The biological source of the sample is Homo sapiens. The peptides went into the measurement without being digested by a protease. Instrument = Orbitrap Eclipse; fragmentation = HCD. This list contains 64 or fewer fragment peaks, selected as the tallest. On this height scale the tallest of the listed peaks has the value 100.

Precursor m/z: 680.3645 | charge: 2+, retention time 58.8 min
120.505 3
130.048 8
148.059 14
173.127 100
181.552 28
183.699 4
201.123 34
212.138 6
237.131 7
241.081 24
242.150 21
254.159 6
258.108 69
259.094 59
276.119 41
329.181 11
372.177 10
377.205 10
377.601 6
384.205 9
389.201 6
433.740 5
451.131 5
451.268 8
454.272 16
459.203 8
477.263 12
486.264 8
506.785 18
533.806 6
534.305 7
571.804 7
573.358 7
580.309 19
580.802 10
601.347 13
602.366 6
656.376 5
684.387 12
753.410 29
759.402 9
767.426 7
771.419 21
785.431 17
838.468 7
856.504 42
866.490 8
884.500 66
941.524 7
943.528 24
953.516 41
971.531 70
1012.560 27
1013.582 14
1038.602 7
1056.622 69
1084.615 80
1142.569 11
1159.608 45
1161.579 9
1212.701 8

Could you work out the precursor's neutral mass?
In daltons, 1358.714, from (m/z − 1.00728) × 2.

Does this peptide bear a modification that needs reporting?
None to report.

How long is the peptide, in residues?
12 amino acid residues.

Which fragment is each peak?
y1-H2O: 130.05
y1: 148.06
a2: 173.13
b2: 201.12
internal-LQ: 242.15
internal-PR: 254.16
y2-H2O: 258.11
y2-NH3: 259.09
y2: 276.12
internal-SLQ: 329.18
y3-NH3: 372.18
y3: 389.20
b4: 454.27
y4-NH3: 459.20
b9-H2O 2+: 477.26
b9 2+: 486.26
b10-H2O 2+: 533.81
b10-NH3 2+: 534.31
y10 2+: 580.31
b5: 601.35
internal-PRFPSV: 684.39
b7-H2O: 767.43
b7: 785.43
a8: 856.50
b8-H2O: 866.49
b8: 884.50
b9-H2O: 953.52
b9: 971.53
a10: 1056.62
b10: 1084.62
y10-NH3: 1142.57
y10: 1159.61

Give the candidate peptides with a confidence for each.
{"SLPRFPSVSLQE": "99%"}

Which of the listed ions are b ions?
b2, b4, b5, b7, b8, b9 and b10.

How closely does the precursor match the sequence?
m/z (calc) = 680.3670; error = -3.7 ppm.

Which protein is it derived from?
Proline-rich protein 4 (PRR4, Q16378), residues 103 to 114.

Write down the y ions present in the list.
y1, y2, y3 and y10.